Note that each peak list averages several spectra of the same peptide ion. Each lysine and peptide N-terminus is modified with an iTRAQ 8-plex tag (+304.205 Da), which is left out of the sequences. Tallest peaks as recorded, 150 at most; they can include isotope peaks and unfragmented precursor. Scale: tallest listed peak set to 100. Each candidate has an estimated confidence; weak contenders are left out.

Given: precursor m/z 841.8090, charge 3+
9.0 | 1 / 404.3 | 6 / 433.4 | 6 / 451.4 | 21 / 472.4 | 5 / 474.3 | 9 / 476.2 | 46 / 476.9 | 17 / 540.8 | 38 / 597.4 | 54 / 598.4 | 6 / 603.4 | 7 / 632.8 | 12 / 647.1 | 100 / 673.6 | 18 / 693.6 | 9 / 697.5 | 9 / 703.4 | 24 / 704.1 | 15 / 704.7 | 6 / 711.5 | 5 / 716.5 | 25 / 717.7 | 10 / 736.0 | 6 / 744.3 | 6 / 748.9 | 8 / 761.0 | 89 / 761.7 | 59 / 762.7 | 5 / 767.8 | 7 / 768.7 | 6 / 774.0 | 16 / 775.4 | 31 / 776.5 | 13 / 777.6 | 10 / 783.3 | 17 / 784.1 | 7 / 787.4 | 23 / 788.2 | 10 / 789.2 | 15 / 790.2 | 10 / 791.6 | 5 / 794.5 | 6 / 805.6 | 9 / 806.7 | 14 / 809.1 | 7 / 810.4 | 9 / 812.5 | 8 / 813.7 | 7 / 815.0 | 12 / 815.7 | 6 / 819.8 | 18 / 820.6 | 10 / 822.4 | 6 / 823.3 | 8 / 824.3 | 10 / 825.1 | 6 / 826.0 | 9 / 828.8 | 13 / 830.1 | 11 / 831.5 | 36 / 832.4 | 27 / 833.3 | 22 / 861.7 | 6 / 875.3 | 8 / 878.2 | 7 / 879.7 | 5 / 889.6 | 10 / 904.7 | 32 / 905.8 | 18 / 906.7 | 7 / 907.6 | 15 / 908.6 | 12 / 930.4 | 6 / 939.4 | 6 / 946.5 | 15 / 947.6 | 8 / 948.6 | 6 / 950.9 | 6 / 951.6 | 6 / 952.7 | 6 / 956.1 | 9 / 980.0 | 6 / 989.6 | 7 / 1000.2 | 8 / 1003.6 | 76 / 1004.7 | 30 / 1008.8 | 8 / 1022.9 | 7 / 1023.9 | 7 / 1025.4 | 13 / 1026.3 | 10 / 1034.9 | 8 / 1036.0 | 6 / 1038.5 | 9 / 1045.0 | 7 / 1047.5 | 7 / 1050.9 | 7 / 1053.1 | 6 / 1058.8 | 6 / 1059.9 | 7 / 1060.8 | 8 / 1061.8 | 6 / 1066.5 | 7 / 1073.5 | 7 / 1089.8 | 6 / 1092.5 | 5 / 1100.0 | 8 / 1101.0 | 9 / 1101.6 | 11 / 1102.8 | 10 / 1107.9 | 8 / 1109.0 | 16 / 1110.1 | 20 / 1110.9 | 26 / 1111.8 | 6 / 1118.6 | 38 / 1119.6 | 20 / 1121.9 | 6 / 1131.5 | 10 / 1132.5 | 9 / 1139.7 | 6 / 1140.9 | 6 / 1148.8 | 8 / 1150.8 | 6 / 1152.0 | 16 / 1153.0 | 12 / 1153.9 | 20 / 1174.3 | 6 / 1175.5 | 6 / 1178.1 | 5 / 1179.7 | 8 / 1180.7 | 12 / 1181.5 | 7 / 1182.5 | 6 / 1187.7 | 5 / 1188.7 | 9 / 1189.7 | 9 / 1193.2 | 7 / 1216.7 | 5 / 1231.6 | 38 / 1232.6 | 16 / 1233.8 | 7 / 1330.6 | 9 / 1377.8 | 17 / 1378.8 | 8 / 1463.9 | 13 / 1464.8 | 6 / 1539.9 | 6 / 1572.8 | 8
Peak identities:
m/z 647.1: b6++
m/z 761.0: b8++
m/z 1003.6: y9
m/z 597.4: b5++
m/z 476.2: b3++
m/z 1231.6: y11
m/z 540.8: b4++
m/z 1118.6: y10
m/z 831.5: y7
m/z 904.7: b11++
m/z 1004.7: y9 iso1
m/z 716.5: y6
m/z 703.4: b7++
m/z 787.4: y14++
m/z 1119.6: y10 iso1
m/z 1232.6: y11 iso1
m/z 946.5: y8
m/z 717.7: y6 iso1
m/z 1330.6: y12
m/z 474.3: y4
m/z 1060.8: y16++
m/z 947.6: y8 iso1
m/z 1572.8: y14
m/z 603.4: y5
m/z 404.3: b1
m/z 951.6: b3
Best hit: VKDEIVLDGN(deam)DIELVSR (0.99)
Formula: C96[13C]14H187N27[15N]2O37
Calculated mass: 2522.4053 Da
Explained intensity: 39%
Order not fixed by the main ion series: K2-D3, L14-R17

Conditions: Taxon: Arabidopsis thaliana. Note that fragmentation was by CID. Fragment m/z values are accurate only to about 0.5.